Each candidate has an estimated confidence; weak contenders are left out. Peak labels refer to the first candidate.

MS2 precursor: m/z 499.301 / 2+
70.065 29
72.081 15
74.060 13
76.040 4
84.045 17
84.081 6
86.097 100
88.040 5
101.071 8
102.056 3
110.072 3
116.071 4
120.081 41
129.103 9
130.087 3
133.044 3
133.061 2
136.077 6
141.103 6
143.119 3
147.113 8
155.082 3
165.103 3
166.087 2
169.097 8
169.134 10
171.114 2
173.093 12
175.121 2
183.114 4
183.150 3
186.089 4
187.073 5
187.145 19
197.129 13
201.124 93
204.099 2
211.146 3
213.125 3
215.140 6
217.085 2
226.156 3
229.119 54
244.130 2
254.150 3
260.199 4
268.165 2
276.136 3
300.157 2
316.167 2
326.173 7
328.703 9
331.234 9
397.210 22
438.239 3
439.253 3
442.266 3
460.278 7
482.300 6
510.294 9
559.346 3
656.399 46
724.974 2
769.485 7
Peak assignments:
ion	m/z
y1	147.113
y2	260.199
y3	331.234
y4	460.278
y5	559.346
y6	656.399
y6++	328.703
y7	769.485
b2	229.119
b4	439.253
y1-H2O	129.103
y1-NH3	130.087
y4-H2O	442.266
a1	88.040
a2	201.124
int PV-CO	169.134
int IP-CO	183.150
int PV	197.129
int IP	211.146
int VEA	300.157
int PVE	326.173
int PVEA	397.210
int PVEAL	510.294
imm. P	70.065
imm. V	72.081
imm. E-H2O	84.045
imm. K-NH3	84.081
imm. L/I	86.097
imm. E	102.056
Top candidate: DIIPVEALK
Probability: 99%
Calculated monoisotopic mass: 996.5855 Da
Explained intensity: 72%
Cleavages seen: 7 of 8
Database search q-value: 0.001
Neutral mass: 996.587 Da

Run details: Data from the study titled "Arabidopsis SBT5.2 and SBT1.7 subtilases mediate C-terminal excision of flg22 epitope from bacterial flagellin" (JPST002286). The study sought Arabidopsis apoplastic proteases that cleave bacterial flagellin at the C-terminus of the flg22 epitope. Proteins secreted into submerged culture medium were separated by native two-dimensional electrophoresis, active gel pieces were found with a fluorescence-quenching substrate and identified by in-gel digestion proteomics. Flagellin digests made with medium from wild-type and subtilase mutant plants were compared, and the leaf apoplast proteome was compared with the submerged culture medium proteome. Recorded for this sample: organism: Arabidopsis thaliana; strain: Columbia; material: submerged culture medium; genotype: wild type; medium: B5 liquid medium with 1% sucrose; extract: Lys-C/trypsin digest. Protease used: trypsin. The instrument was Q Exactive, and the fragmentation method was HCD.